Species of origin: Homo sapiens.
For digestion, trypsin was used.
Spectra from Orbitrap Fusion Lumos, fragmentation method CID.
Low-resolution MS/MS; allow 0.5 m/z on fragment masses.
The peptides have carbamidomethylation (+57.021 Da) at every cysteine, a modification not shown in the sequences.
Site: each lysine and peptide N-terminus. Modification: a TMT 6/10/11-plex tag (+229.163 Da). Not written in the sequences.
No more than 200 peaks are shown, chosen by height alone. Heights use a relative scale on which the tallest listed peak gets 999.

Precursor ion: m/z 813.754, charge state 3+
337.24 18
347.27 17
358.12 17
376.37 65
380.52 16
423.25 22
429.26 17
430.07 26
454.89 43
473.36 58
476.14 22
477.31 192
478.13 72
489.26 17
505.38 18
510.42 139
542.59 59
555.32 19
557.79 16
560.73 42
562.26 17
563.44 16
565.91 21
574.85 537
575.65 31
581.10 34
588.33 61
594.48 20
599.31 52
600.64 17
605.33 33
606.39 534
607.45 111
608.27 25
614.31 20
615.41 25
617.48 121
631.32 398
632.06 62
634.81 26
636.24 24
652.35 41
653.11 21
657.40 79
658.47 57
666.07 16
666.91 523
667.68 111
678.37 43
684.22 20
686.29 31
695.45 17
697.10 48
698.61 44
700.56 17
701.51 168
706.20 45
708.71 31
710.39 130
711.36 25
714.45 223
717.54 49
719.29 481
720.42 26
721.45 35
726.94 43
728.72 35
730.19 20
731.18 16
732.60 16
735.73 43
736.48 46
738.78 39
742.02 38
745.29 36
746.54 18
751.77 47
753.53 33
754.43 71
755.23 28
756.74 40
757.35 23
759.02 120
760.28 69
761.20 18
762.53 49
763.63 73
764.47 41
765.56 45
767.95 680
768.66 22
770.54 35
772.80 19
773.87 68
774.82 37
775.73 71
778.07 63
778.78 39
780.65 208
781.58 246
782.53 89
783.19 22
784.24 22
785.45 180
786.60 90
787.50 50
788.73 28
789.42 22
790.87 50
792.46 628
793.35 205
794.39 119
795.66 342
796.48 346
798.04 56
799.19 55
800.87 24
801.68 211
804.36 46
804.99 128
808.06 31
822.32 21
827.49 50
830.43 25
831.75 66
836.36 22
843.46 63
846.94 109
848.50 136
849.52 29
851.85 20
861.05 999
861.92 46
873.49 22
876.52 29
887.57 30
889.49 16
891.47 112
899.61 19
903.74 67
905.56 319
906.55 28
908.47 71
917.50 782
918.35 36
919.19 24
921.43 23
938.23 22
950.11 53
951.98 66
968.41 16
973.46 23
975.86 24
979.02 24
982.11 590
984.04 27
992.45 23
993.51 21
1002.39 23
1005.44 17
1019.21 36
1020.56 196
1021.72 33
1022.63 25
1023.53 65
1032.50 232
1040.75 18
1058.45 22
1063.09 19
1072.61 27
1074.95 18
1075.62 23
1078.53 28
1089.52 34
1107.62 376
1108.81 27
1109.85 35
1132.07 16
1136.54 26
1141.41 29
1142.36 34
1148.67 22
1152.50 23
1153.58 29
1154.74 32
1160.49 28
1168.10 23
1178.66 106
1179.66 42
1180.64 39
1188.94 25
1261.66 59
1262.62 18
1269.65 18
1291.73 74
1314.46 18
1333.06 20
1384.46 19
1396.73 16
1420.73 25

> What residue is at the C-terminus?
Lysine, i.e. K.

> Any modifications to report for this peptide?
Yes, the peptide is modified: oxidation on M2.

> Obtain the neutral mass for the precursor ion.
2438.240 Da, i.e. (m/z − 1.00728) × 3.

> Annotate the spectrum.
861.05 [b13++]; 917.50 [b14++]; 767.95 [b11++]; 982.11 [b15++]; 574.85 [b7++]; 606.39 [y3]; 666.91 [b9++]; 719.29 [y4]; 631.32 [b8++]; 1107.62 [y8]; 796.48 [b12++]; 905.56 [y6]; 1032.50 [b16++]; 1020.56 [y7]; 477.31 [y2]; 701.51 [b10-H2O++ or y4-H2O]; 510.42 [b6++]; 848.50 [y5]; 710.39 [b10++]; 759.02 [b11-H2O++]; 891.47 [b5]; 607.45 [y3 isotope]; 1178.66 [y9]; 1291.73 [y10]; 478.13 [y2 isotope]; 754.43 [b4]; 376.37 [y1]; 1261.66 [b8]; 1179.66 [y9 isotope]; 1021.72 [y7 isotope]; 849.52 [y5 isotope]; 906.55 [y6 isotope]; 1108.81 [y8 isotope]; 720.42 [y4 isotope]; 1420.73 [y11]; 1148.67 [b7]; 1262.62 [b8 isotope]

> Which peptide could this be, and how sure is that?
YM(+15.99)LTHQELASDGEIETK, probability 0.99

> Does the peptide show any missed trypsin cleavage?
No site was missed.

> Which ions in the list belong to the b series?
b4, b5, b6, b7, b8, b9, b10, b11, b12, b13, b14, b15 and b16.